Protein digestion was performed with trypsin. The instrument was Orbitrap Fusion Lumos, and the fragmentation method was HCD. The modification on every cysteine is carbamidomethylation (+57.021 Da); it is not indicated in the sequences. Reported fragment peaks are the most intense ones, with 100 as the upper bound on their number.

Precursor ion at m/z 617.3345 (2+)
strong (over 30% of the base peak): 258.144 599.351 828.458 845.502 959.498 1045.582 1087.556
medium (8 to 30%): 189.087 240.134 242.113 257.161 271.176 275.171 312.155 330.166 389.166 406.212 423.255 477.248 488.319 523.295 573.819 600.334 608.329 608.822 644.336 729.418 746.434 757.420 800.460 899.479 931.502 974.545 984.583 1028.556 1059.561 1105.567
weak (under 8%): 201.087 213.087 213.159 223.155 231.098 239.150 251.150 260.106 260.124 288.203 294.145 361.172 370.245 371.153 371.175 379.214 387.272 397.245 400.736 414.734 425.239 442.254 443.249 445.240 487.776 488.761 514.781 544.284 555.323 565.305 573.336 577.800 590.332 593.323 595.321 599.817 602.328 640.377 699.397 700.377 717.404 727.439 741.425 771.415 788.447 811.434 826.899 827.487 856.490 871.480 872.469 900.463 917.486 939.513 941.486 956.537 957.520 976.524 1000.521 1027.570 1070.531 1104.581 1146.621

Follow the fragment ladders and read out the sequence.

The neutral mass of the precursor (m/z 617.3345, 2+) is 1232.654 Da.

Beginning at water plus a proton (19.018), read the y ions from the C-terminus:
y2 275.171: +256.153 = possibly K + Q (order not shown)
y3 406.212: +131.041 = M
y4 477.248: +71.036 = A
y5 590.332: +113.084 = L/I
y6 746.434: +156.102 = R
y7 845.502: +99.068 = V
y8 974.545: +129.043 = E
y9 1045.582: +71.037 = A
y10 1146.621: +101.039 = T
Gap between the last y ion and the whole peptide (MH+): 87.04 = S

Here is the b series, read from the N-terminus and starting from a proton (1.007):
b2 189.087: +188.080 = possibly G + M, or S + T (order not shown)
b3 260.124: +71.037 = A
b4 389.166: +129.042 = E
b6 644.336: +255.170 = possibly R + V (order not shown)
b7 757.420: +113.084 = L/I
b8 828.458: +71.038 = A
b9 959.498: +131.040 = M
b10 1087.556: +128.058 = Q
The whole peptide (MH+ - H2O) lies 128.10 above the last b ion, matching K

STAEVRLAMQK, calculated mass 1232.655 Da, is the peptide that was matched. Note that the steps do not separate L from I.

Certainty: firm
Peak assignments: b(2) = 189.087, internal-AE = 201.087, b(3)-H2O = 242.113, y(2)-H2O = 257.161, y(2)-NH3 = 258.144, internal-MQ = 260.106, b(3) = 260.124, y(2) = 275.171, a(4) = 361.172, b(4)-H2O = 371.153, b(7) 2+ = 379.214, b(4) = 389.166, y(3) = 406.212, b(8) 2+ = 414.734, y(7) 2+ = 423.255, y(4) = 477.248, y(8) 2+ = 487.776, y(9)-NH3 2+ = 514.781, y(9) 2+ = 523.295, b(10) 2+ = 544.284, y(10)-NH3 2+ = 565.305, y(10) 2+ = 573.819, y(5) = 590.332, parent-H2O 2+ = 608.329, parent-NH3 2+ = 608.822, b(6) = 644.336, y(6) = 746.434, b(7) = 757.420, a(8) = 800.460, b(8)-NH3 = 811.434, b(8) = 828.458, y(7) = 845.502, a(9) = 931.502, b(9)-H2O = 941.486, y(8)-H2O = 956.537, y(8)-NH3 = 957.520, b(9) = 959.498, y(8) = 974.545, y(9)-H2O = 1027.570, y(9)-NH3 = 1028.556, y(9) = 1045.582, a(10) = 1059.561, b(10)-NH3 = 1070.531, b(10) = 1087.556, y(10) = 1146.621